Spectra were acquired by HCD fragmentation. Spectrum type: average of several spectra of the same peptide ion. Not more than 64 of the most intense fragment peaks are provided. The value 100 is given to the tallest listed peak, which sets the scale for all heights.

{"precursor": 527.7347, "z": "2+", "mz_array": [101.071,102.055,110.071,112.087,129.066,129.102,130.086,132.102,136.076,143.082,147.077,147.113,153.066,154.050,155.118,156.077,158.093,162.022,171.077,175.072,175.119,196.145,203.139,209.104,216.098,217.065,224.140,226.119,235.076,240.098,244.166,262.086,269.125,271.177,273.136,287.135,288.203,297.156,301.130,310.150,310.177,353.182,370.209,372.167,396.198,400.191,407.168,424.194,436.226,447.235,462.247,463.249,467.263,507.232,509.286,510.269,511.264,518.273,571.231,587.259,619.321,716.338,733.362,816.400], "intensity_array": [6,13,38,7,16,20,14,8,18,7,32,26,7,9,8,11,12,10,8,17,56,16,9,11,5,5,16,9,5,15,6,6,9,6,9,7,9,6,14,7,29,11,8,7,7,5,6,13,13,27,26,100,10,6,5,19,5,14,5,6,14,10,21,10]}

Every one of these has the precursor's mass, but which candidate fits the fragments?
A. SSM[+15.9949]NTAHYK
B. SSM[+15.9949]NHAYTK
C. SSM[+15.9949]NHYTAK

Selected: A, SSM[+15.9949]NTAHYK.

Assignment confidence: confident, 99%
Marked peaks: {"110.071": "Imm-H", "129.102": "y(1)-H2O", "130.086": "y(1)-NH3", "136.076": "Imm-Y", "147.077": "a(2)", "147.113": "y(1)", "175.072": "b(2)", "269.125": "internal-NTA-H2O", "287.135": "internal-NTA", "310.150": "internal-TAH", "310.177": "y(2)", "372.167": "internal-AHY", "424.194": "internal-NTAH", "447.235": "y(3)", "518.273": "y(4)", "619.321": "y(5)", "716.338": "y(6)-NH3", "733.362": "y(6)", "816.400": "y(7)-CH4SO"}